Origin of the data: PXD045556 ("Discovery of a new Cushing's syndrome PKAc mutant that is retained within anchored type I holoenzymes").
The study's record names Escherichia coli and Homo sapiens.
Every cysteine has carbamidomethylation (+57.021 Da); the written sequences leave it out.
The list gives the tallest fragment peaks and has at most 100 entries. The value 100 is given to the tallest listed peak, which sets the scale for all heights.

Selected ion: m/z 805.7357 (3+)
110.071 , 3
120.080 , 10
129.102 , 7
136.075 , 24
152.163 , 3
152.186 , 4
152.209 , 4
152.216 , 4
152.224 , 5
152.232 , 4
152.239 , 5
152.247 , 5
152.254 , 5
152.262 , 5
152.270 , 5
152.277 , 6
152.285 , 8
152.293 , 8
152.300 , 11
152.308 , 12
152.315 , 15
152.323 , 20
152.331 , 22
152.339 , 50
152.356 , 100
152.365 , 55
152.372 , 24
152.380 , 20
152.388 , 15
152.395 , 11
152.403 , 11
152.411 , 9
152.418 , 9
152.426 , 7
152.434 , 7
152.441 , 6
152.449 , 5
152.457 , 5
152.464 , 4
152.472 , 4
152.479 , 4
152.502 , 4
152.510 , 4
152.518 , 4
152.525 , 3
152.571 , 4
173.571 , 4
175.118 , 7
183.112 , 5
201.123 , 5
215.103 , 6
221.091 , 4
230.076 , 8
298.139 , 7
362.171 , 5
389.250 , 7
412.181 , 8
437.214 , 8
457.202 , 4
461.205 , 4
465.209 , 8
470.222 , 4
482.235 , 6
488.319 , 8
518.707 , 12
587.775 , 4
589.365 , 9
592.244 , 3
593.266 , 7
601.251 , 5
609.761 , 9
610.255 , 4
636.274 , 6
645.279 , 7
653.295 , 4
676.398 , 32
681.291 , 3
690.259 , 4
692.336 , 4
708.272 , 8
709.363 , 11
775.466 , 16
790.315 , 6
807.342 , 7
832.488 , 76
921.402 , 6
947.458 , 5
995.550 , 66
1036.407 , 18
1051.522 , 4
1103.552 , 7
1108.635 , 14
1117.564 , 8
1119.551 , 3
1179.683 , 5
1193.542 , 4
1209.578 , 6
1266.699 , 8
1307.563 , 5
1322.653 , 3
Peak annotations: y1 at 175.118 | y3 at 389.250 | y4 at 488.319 | y5 at 589.365 | y6 at 676.398 | y7 at 775.466 | y8 at 832.488 | y9 at 995.550 | y10 at 1108.635 | y11 at 1179.683 | y12 at 1266.699 | y19²⁺ at 1051.522 | b6 at 708.272 | b7 at 807.342 | b9 at 1036.407 | b12 at 1307.563 | b5-H3PO4 at 482.235 | b6-H2O at 690.259 | b7-H3PO4 at 709.363 | b7-NH3 at 790.315 | b12-H3PO4 at 1209.578 | internal QVND at 457.202 | Y immonium at 136.075
What it could be:
#1 QQGS(+79.97)VQVNDLSALYGVSTVTIR | 99%
Mods: phosphorylation on S4
Elemental formula: C100H168N29O38P
Precursor neutral mass: 2414.185 Da